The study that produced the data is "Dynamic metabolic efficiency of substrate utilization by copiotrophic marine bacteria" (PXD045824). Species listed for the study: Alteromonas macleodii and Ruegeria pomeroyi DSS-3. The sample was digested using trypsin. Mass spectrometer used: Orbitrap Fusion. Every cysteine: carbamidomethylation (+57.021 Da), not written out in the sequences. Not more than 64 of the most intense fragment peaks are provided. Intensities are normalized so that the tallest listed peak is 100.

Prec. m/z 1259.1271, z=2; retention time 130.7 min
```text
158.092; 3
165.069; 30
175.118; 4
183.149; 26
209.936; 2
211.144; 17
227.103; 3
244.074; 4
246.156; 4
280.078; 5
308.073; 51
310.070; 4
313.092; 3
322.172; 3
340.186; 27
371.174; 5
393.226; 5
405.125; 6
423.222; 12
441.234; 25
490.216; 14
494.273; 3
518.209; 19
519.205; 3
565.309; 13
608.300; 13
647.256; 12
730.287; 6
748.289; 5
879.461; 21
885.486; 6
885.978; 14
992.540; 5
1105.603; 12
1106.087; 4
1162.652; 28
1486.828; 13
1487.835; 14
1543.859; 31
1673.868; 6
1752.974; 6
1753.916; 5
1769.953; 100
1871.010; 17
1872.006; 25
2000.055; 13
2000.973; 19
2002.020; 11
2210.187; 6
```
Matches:
1. M(+15.99)CPIETPEGPNIGLINSLATFAR	almost certain
Molecular formula: C109H177N29O35S2
Mass error: -0.3 ppm
Matched intensity: 82%
Backbone bonds with an ion: 15 of 22
Source protein: DNA-directed RNA polymerase subunit beta (rpoB, Q5LMQ5)
Residues whose order the peaks leave open: M1-C2, P7-E8, P10-I12, G13-L14, N16-L18
Labelled peaks:
| m/z | ion |
|---|---|
| 175.118 | y1 |
| 246.156 | y2 |
| 393.226 | y3 |
| 494.273 | y4 |
| 565.309 | y5 |
| 879.461 | y8 |
| 992.540 | y9 |
| 1162.652 | y11 |
| 1486.828 | y14 |
| 1543.859 | y15 |
| 1769.953 | y17 |
| 885.486 | y17(2+) |
| 1871.010 | y18 |
| 2000.055 | y19 |
| 2210.187 | y21 |
| 1105.603 | y21(2+) |
| 308.073 | b2 |
| 405.125 | b3 |
| 518.209 | b4 |
| 647.256 | b5 |
| 748.289 | b6 |
| 158.092 | y1-NH3 |
| 244.074 | b2-CH4SO |
| 730.287 | b6-H2O |
| 280.078 | a2 |
| 490.216 | a4 |
| 183.149 | int. PI-CO |
| 211.144 | int. PI |
| 227.103 | int. PE |
| 340.186 | int. PIE |
| 371.174 | int. CPI |
| 441.234 | int. PIET |
| 608.300 | int. PEGPNI |
| 1487.835 | y14+i |
| 1872.006 | y18+i |